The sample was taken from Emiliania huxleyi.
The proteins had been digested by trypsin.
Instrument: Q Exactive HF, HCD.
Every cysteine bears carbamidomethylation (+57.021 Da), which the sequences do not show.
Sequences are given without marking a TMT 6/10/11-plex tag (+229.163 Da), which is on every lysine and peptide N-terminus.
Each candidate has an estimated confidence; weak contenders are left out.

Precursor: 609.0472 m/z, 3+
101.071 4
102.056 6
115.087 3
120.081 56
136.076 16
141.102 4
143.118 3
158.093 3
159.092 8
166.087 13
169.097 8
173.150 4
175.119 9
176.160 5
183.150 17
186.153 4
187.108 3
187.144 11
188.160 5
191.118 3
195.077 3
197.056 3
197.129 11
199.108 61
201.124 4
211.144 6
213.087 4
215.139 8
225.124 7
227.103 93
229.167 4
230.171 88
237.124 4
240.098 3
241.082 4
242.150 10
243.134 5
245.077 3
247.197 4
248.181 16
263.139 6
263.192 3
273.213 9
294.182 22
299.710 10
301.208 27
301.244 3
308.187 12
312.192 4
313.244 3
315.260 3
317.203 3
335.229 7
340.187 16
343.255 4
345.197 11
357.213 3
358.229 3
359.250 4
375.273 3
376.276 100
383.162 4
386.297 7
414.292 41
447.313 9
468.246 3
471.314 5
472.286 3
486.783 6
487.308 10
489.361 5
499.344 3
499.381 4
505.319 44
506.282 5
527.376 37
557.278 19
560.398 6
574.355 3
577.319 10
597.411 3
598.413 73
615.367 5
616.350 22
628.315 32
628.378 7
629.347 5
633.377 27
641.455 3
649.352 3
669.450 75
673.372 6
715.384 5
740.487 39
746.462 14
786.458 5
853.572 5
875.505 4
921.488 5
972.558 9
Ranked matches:
* ALIAAALPELQEK, 0.99
Modified residues: only the fixed ones
Explained intensity: 67%
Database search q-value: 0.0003
Measured neutral mass: 1824.120 Da
Residues whose order the peaks leave open: none
Assignments:
101.071	immonium Q
102.056	immonium E
183.150	int LP-CO
199.108	int PE-CO
211.144	int LP
215.139	int EL-CO
225.124	int EL-H2O
227.103	int PE
230.171	tag ion
242.150	int LQ
243.134	int EL
273.213	a1
301.208	b1
308.187	y3-H2O 2+
340.187	int LPE
359.250	y1-NH3
376.276	y1
386.297	a2
414.292	b2
468.246	int PELQ
486.783	y6 2+
487.308	y2-H2O
499.381	a3
505.319	y2
527.376	b3
598.413	b4
615.367	y3-H2O
616.350	y3-NH3
633.377	y3
641.455	a5
669.450	b5
740.487	b6
746.462	y4
853.572	b7
875.505	y5
972.558	y6